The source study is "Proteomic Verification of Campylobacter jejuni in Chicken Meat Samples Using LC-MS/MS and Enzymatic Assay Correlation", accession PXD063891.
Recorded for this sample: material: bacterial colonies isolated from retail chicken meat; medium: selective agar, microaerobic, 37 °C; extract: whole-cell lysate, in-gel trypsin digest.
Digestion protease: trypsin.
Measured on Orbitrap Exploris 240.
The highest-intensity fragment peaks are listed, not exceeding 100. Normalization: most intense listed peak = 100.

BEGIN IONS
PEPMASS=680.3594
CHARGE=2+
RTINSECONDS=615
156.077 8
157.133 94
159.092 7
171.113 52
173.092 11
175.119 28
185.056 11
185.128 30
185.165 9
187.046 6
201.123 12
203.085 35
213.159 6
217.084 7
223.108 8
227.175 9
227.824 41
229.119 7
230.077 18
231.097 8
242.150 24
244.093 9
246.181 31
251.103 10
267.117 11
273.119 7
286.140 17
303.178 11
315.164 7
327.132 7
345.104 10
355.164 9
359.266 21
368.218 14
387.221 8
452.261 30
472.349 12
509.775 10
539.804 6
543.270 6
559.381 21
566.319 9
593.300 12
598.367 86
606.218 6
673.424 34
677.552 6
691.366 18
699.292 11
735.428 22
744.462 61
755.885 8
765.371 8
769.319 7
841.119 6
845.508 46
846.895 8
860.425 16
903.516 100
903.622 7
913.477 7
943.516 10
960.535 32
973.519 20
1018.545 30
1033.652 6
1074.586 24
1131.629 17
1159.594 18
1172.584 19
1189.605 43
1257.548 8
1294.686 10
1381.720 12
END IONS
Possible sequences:
  GIDNDTANSLLVK	99%
Formula: C57H98N16O22
Precursor mass error: +0.1 ppm
Intensity explained: 32%
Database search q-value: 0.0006
Precursor neutral mass: 1358.704 Da
Ions assigned: 246.181 [y(2)] | 359.266 [y(3)] | 472.349 [y(4)] | 559.381 [y(5)] | 673.424 [y(6)] | 744.462 [y(7)] | 845.508 [y(8)] | 960.535 [y(9)] | 1074.586 [y(10)] | 1189.605 [y(11)] | 171.113 [b(2)] | 286.140 [b(3)] | 943.516 [y(9)-17] | 1172.584 [y(11)-17] | 273.119 [int. ANS] | 315.164 [int. NSL] | 345.104 [int. DND]